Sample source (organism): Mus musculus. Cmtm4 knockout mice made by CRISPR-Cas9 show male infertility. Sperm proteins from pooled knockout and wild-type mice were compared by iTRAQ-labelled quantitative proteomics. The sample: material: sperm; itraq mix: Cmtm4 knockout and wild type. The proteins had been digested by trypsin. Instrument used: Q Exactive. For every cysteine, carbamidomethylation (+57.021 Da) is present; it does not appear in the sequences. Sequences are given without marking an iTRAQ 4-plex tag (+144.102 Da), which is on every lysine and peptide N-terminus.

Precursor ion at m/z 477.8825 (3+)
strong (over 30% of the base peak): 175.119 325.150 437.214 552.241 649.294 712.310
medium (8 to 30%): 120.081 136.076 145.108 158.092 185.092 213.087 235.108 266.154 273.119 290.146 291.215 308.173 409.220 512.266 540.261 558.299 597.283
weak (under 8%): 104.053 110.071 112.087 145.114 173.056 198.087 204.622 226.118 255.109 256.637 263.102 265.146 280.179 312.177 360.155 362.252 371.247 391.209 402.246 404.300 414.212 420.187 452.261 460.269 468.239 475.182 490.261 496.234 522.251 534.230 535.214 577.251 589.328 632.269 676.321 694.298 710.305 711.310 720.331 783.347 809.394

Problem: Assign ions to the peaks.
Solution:
175.12,y(1) +R
290.15,y(2) +D
437.21,y(3) +F
552.24,y(4) +D
649.29,y(5) +P
325.15,y(5)^2+
720.33,y(6) +A
308.17,b(1) +Y
409.22,b(2) +T
540.26,b(3) +M
597.28,b(4) +G
712.31,b(5) +D
783.35,b(6) +A
158.09,y(1)-NH3
273.12,y(2)-NH3
420.19,y(3)-NH3
534.23,y(4)-H2O
535.21,y(4)-NH3
632.27,y(5)-NH3
391.21,b(2)-H2O
522.25,b(3)-H2O
694.30,b(5)-H2O
280.18,a(1)
512.27,a(3)
173.06,int(GD)
185.09,int(PD-CO)
213.09,int(PD)
235.11,int(DF-CO)
263.10,int(DF)
360.16,int(PDF)
475.18,int(PDFD)
104.05,immonium M
112.09,immonium R-NH3
120.08,immonium F
136.08,immonium Y
145.11,cleaved tag

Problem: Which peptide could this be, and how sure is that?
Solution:
* YTMGDAPDFDR | high, 99%